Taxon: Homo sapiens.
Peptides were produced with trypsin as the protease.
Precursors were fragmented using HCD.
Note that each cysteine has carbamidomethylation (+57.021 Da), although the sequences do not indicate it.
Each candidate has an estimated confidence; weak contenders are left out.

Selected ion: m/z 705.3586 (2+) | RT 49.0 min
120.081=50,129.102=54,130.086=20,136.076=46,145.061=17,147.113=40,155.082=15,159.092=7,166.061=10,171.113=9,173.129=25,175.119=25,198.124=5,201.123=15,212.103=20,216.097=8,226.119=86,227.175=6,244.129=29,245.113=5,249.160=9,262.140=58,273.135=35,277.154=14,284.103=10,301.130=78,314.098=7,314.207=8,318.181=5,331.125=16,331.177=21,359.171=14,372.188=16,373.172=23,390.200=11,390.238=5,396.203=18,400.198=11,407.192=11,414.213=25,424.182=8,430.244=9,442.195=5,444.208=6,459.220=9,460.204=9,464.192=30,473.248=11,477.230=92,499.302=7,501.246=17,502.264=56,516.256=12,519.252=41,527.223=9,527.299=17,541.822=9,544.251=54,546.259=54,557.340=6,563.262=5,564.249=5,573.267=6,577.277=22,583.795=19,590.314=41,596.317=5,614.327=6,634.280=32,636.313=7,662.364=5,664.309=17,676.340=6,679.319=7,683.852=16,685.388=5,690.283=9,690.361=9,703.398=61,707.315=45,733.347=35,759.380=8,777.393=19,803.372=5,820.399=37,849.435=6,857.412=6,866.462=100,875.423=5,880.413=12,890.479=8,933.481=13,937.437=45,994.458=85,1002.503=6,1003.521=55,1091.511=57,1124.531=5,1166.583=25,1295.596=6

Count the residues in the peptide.
Length: 11 residues.

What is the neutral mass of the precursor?
From (m/z − 1.00728) × 2 we get 1408.703 Da.

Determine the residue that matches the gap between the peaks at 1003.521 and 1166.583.
A difference of 163.062 is observed; it matches tyrosine (Y), residue mass 163.063.

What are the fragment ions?
129.102 is y1-H2O, 130.086 is y1-NH3, 136.076 is imm(Y), 145.061 is b1, 147.113 is y1, 173.129 is internal-IS-CO, 201.123 is internal-IS, 216.097 is internal-SQ, 226.119 is b2-H2O, 227.175 is internal-LI, 244.129 is b2, 245.113 is y2-NH3, 249.160 is internal-YL-CO, 262.140 is y2, 273.135 is internal-YH-CO, 277.154 is internal-YL, 301.130 is internal-YH, 314.207 is internal-LIS, 331.125 is internal-SQD, 372.188 is y3-H2O, 373.172 is y3-NH3, 390.200 is y3, 390.238 is internal-YLI, 400.198 is internal-VYH, 407.192 is b3, 414.213 is internal-HYL, 444.208 is internal-ISQD, 459.220 is y4-H2O, 460.204 is y4-NH3, 464.192 is internal-YHY, 477.230 is y4, 502.264 is y8++, 516.256 is a4, 527.299 is internal-HYLI, 544.251 is b4, 563.262 is internal-VYHY, 577.277 is internal-YHYL, 583.795 is y9++, 590.314 is y5, 679.319 is a5, 685.388 is y6-H2O, 703.398 is y6, 707.315 is b5, 820.399 is b6, 849.435 is y7-NH3, 866.462 is y7, 933.481 is b7, 1002.503 is b8-H2O, 1003.521 is y8, 1166.583 is y9

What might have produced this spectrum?
(carb)-TVYHYLISQDK
Probability correct: 0.99
Next best: nothing close

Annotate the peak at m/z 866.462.
At m/z 866.462: y7, corresponding to the last 7 residues (YLISQDK), charge 1+.